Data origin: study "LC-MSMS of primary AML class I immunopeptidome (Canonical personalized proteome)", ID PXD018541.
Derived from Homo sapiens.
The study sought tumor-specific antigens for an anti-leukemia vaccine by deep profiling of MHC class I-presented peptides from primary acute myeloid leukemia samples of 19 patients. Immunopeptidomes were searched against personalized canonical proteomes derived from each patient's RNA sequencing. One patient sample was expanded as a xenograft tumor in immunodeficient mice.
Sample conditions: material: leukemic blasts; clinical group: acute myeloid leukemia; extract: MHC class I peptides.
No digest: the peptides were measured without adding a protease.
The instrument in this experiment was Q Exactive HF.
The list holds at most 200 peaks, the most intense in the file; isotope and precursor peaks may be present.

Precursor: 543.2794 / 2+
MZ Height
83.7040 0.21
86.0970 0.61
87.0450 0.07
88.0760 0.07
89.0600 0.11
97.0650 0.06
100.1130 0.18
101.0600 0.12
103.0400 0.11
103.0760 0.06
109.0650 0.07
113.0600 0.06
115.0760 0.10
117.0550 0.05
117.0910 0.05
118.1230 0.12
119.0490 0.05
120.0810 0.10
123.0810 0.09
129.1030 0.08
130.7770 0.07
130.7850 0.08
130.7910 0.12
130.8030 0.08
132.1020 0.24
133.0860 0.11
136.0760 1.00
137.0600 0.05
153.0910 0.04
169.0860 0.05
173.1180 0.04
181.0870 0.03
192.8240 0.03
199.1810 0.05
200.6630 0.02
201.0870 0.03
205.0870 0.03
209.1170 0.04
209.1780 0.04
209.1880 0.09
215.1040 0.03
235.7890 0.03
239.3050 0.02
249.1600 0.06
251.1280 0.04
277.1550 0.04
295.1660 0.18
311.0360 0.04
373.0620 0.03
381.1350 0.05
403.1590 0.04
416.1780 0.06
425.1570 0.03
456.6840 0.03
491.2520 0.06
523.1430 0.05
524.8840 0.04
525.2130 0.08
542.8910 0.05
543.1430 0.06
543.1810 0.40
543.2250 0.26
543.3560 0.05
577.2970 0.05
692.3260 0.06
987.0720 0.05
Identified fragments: {"86.0970": "L/I immonium", "132.1020": "y1", "136.0760": "Y immonium", "215.1040": "internal-VD", "249.1600": "a2", "277.1550": "b2", "295.1660": "y2", "416.1780": "internal-SNVD", "491.2520": "y4-H2O", "577.2970": "b5", "692.3260": "b6"}
Assignment: YLSNVDVYL
Estimated confidence: 99%
PTMs: none | Precursor error: +0.2 ppm | Matched intensity: 37% | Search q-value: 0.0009 | From protein: NAD kinase (NADK, O95544) | Position in protein: 295-303 | Taxon: Homo sapiens | Precursor neutral mass: 1084.544 Da | Stretches of unproven order: Y1-L2, S3-V5